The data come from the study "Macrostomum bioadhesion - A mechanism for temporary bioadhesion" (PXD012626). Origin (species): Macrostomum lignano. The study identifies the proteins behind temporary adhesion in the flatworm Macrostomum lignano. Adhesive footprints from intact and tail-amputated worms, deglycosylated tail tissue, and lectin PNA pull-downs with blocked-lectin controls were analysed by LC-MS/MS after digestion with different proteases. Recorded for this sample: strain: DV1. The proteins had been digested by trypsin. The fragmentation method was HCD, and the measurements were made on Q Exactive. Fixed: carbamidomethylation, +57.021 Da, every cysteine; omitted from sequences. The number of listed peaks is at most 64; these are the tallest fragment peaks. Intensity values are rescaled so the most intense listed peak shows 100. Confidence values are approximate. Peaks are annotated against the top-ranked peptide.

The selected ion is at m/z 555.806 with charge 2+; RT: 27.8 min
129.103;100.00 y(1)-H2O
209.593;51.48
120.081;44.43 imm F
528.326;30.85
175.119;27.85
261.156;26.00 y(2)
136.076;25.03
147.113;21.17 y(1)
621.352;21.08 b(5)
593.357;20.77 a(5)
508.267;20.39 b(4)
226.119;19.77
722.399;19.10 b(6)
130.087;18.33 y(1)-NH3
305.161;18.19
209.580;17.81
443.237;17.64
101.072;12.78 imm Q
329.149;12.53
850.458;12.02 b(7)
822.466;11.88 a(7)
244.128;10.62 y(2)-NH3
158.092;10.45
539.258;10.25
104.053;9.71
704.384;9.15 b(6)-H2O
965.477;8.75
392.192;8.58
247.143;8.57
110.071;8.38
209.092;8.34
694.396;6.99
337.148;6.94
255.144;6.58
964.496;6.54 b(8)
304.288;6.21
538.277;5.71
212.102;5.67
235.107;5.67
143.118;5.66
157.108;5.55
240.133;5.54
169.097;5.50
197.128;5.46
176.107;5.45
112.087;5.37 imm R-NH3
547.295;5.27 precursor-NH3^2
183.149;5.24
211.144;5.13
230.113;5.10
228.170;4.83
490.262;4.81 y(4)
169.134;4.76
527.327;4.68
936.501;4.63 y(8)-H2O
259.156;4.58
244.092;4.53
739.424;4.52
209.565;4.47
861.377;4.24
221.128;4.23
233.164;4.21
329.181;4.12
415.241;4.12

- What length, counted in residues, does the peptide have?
  A total of 9 residues.

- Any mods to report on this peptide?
  No, there is none to report.

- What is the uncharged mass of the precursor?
  1109.597 Da; that is (m/z − 1.00728) times 2.

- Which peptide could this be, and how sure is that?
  {"RFFGITQNK": "99%"}

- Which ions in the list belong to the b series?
  b4, b5, b6, b7 and b8.

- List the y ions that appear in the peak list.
  y1, y2 and y4.

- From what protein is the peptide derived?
  WSC domain-containing protein (BOX15_Mlig024181g1, A0A267DDF4), residues 16 to 24.